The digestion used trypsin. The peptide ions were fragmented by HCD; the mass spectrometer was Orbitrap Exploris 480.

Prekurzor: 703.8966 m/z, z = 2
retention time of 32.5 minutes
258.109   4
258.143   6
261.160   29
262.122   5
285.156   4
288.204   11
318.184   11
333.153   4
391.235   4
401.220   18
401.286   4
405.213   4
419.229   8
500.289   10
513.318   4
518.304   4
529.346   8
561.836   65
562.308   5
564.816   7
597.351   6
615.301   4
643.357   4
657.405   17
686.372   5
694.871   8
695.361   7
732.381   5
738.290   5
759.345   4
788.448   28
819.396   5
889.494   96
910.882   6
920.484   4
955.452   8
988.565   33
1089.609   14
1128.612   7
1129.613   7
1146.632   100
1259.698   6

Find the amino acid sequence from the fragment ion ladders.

For the precursor at m/z 703.8966 in charge state 2+, the neutral mass is 1405.779 Da.

y ladder, starting at 19.018 for water plus a proton, read from the C-terminus:
y2 288.204: +269.186 = a mass that would fit L/I + R
y3 401.286: +113.082 = L/I
y4 529.346: +128.060 = Q
y5 657.405: +128.059 = Q
y6 788.448: +131.043 = M
y7 889.494: +101.046 = T
y8 988.565: +99.071 = V
y9 1089.609: +101.044 = T
y10 1146.632: +57.023 = G
Last y -> MH+ (whole peptide): 260.15 = a mass that would fit F + L/I

From a start of one proton (1.007), the b ions read from the N-terminal end:
b2 261.160: +260.153 = a mass that would fit F + L/I
b3 318.184: +57.024 = G
b4 419.229: +101.045 = T
b5 518.304: +99.075 = V

Reading, N- to C-terminus: {260.153}GTVTMQQL{269.186} (unresolved stretches are given as masses). Each L may be isoleucine.

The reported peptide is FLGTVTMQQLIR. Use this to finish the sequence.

260.153: FL, 260.152 by calculation
269.186: IR, 269.185 by calculation
Whole peptide: calculated 1405.775 Da, measured 1405.779.

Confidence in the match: secure
Ions assigned: b2 at 261.160 | y2 at 288.204 | b3 at 318.184 | a4 at 391.235 | b4-H2O at 401.220 | y3 at 401.286 | b4 at 419.229 | b5-H2O at 500.289 | b5 at 518.304 | y4 at 529.346 | y10-H2O++ at 564.816 | y5 at 657.405 | b7-H2O at 732.381 | y6 at 788.448 | y7 at 889.494 | y8 at 988.565 | y9 at 1089.609 | y10-H2O at 1128.612 | y10-NH3 at 1129.613 | y10 at 1146.632